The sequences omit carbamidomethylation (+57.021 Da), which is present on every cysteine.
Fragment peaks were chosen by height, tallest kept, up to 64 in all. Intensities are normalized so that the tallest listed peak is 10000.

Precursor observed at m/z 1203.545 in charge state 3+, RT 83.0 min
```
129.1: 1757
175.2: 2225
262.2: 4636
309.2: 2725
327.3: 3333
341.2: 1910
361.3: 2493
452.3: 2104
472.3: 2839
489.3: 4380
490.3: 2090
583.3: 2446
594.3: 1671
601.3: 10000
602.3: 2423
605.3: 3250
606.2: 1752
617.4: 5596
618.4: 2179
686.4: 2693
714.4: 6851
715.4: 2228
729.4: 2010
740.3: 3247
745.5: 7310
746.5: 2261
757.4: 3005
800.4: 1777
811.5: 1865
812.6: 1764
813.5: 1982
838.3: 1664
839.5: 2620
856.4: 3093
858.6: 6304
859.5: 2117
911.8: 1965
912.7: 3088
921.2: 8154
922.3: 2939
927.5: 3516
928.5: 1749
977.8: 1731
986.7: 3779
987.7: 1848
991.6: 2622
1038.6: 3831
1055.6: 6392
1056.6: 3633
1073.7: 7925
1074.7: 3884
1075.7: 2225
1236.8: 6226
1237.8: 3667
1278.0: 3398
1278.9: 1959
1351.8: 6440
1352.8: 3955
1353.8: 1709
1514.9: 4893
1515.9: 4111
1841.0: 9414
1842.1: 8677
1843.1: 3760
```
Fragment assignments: 175.2: y1 +R, 262.2: y2 +S, 361.3: y3 +V, 489.3: y4 +Q, 617.4: y5 +Q, 309.2: y5(2+), 745.5: y6 +Q, 858.6: y7 +L, 986.7: y8 +Q, 1073.7: y9 +S, 1236.8: y10 +Y, 1351.8: y11 +D, 1514.9: y12 +Y, 1841.0: y15 +PTQ, 921.2: y15(2+), 977.8: y16(2+) +I, 1278.0: y22(2+), 594.3: b6, 757.4: b7 +Y, 856.4: b8 +V, 927.5: b9 +A, 1055.6: b10 +Q, 472.3: y4-NH3, 740.3: b7-NH3, 838.3: b8-H2O, 839.5: b8-NH3, 452.3: a5, 729.4: a7, 618.4: y5 M+1, 746.5: y6 M+1, 859.5: y7 M+1, 928.5: b9 M+1, 987.7: y8 M+1, 1056.6: b10 M+1, 1074.7: y9 M+1, 1237.8: y10 M+1, 1352.8: y11 M+1, 1515.9: y12 M+1, 1842.1: y15 M+1
Candidates:
1. MGSM(ox)GNYVAQPEGGMEIPTQYDYSQLQQQVSR: 0.55
2. M(ox)GSMGNYVAQPEGGMEIPTQYDYSQLQQQVSR: 0.45
Too few site-determining ions to place the modification firmly.
Organism: Toxoplasma gondii

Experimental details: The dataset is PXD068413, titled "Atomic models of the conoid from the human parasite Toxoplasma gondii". The analysed material came from Toxoplasma gondii. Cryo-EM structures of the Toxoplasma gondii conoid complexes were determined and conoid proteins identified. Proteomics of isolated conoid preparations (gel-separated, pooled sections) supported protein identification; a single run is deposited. Digest: trypsin. Tandem mass spectra were obtained on Orbitrap Eclipse. Fragment tolerance: 0.5 m/z.